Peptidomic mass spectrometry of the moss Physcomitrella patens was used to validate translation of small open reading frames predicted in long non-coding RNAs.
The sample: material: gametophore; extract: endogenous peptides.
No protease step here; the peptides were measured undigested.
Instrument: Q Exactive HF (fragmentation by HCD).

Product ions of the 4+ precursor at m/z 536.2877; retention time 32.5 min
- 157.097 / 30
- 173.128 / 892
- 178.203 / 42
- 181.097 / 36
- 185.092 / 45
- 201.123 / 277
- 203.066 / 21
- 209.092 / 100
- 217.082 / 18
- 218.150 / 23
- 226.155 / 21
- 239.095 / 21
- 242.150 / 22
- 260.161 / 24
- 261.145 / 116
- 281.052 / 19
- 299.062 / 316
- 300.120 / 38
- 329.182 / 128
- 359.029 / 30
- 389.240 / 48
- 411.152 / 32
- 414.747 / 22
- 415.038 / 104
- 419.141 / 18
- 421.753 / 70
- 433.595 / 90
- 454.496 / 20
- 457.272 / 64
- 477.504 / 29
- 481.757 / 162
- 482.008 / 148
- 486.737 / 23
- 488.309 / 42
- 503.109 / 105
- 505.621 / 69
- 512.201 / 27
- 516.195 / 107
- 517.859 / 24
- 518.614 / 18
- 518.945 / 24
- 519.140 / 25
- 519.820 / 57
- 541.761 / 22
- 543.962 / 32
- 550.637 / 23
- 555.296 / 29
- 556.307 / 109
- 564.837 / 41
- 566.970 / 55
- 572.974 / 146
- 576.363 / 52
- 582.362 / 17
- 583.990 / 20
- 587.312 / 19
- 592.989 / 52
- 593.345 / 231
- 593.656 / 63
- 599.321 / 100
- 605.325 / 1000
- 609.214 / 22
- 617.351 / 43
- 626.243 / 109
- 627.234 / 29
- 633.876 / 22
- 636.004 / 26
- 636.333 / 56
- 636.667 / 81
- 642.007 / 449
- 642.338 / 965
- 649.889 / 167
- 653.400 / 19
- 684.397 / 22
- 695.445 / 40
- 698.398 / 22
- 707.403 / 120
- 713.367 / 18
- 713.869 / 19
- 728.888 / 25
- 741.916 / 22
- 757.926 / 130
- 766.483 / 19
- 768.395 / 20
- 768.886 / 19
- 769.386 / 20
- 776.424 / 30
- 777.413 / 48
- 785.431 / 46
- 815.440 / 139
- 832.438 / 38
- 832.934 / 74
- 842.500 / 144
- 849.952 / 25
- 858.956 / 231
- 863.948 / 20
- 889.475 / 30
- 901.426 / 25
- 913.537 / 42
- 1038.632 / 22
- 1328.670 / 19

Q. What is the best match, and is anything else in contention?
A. {"SIQPSDTDLGSKAPKEVKIE": 0.99}

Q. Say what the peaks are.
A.
m/z 157.097: int. PS-28
m/z 173.128: a2
m/z 185.092: int. PS
m/z 201.123: b2
m/z 203.066: int. SD
m/z 217.082: int. DT
m/z 226.155: int. PK
m/z 242.150: int. IQ
m/z 261.145: y2
m/z 300.120: int. PSD
m/z 329.182: b3
m/z 389.240: y3
m/z 419.141: int. SDTD
m/z 421.753: y7^2+
m/z 433.595: y12^3+
m/z 457.272: y8^2+
m/z 488.309: y4
m/z 505.621: y14^3+
m/z 516.195: int. PSDTD
m/z 543.962: y15^3+
m/z 564.837: y10^2+
m/z 572.974: y16^3+
m/z 582.362: int. PKEVK
m/z 593.345: y11^2+
m/z 605.325: y17^3+
m/z 617.351: y5
m/z 649.889: y12^2+
m/z 695.445: int. PKEVKI
m/z 698.398: y13-18^2+
m/z 707.403: y13^2+
m/z 757.926: y14^2+
m/z 815.440: y15^2+
m/z 842.500: y7
m/z 849.952: y16-18^2+
m/z 858.956: y16^2+
m/z 913.537: y8

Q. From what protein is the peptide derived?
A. 33 kDa subunit of oxygen evolving system of photosystem II (LOC112277985, A9TSK0), residues 299 to 318 (shared; other genes: 1).

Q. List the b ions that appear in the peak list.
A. b2 and b3.

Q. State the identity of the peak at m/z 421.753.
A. m/z 421.753, ion y7^2+, the last 7 residues (PKEVKIE), charge 2+.

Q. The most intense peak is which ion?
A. What appears at m/z 605.325 is y17^3+, namely the last 17 residues (PSDTDLGSKAPKEVKIE), charge 3+.